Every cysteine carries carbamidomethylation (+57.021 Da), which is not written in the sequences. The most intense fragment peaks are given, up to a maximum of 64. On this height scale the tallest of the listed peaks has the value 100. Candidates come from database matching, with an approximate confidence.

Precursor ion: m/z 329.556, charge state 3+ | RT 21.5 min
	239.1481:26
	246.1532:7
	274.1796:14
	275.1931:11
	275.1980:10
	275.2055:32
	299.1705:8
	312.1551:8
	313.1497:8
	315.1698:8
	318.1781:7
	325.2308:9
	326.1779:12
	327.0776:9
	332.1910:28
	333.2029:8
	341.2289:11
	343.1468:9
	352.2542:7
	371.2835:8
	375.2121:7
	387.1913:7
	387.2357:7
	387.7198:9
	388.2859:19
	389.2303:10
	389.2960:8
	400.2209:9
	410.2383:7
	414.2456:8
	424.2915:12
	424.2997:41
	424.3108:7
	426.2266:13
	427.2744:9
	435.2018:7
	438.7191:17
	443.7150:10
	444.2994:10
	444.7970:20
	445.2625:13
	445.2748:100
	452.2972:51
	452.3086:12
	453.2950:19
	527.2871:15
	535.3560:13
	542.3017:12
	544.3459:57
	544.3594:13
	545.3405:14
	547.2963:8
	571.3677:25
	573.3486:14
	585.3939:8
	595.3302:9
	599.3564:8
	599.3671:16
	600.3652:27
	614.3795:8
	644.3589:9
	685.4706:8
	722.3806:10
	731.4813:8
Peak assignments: 275.2055 [y2 +KK]; 388.2859 [y3 +I]; 535.3560 [y4 +F]; 731.4813 [y6 +PV]; 444.2994 [y7++ +R]; 452.2972 [b4]; 599.3671 [b5 +F]; 239.1481 [b2-NH3]; 325.2308 [a3]; 424.2997 [a4]; 571.3677 [a5]
Likeliest peptide: VRPVFIKK 98%
Molecular formula: C48H83N13O9
Monoisotopic mass: 985.6437 Da
Share of listed intensity explained: 26%
Bonds covered: 5 of 7
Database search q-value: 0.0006
Protein match: Small ribosomal subunit protein eS17 (rps17e, A0ABY6HSC8)
Measured neutral mass: 985.646 Da

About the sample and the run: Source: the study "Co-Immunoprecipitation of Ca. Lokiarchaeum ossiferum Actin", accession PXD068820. Derived from Candidatus Lokiarchaeum ossiferum. Experimental condition: material: formaldehyde-crosslinked cell lysate; treatment: anti-Lokiactin antibody pull-down; extract: immunoprecipitation, on-bead digest. Proteolytic enzyme: trypsin. Instrument | timsTOF HT.